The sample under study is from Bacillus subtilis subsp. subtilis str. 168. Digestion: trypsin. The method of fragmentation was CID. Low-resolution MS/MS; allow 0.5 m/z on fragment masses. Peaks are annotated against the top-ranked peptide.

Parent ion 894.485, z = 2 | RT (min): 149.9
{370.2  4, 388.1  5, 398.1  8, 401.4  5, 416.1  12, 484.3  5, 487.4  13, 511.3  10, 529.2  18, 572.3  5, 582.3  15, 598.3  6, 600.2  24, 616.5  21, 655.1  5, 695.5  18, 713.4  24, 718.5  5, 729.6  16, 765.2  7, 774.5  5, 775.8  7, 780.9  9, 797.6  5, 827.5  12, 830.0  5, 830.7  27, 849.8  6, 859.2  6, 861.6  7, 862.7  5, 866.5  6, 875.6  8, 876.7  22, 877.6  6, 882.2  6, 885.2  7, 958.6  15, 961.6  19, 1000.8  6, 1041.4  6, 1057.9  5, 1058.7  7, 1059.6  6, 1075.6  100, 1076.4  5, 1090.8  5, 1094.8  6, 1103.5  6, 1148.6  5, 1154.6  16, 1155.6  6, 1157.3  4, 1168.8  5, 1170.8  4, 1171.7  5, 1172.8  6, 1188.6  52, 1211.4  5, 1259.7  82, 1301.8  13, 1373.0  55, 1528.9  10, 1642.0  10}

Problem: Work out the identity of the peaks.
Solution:
487.4 → y4
616.5 → y5
729.6 → y6
830.7 → y7
961.6 → y8
1075.6 → y9
1188.6 → y10
1259.7 → y11
1373.0 → y12
765.2 → y14++
416.1 → b5
529.2 → b6
600.2 → b7
713.4 → b8
827.5 → b9
958.6 → b10
1172.8 → b12
1301.8 → b13
1642.0 → b16
598.3 → y5-H2O
1058.7 → y9-NH3
1170.8 → y10-H2O
1171.7 → y10-NH3
398.1 → b5-H2O
511.3 → b6-H2O
582.3 → b7-H2O
695.5 → b8-H2O
1041.4 → b11-H2O
1154.6 → b12-H2O
388.1 → a5
572.3 → a7
1528.9 → y14 or b15

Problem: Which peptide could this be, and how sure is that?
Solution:
1. DGSGVIAINMTIENLLK (confidence 0.99)

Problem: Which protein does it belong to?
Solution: Methyl-accepting chemotaxis protein McpA (mcpA, P39214), residues 174 to 190.

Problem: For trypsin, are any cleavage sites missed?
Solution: No, none.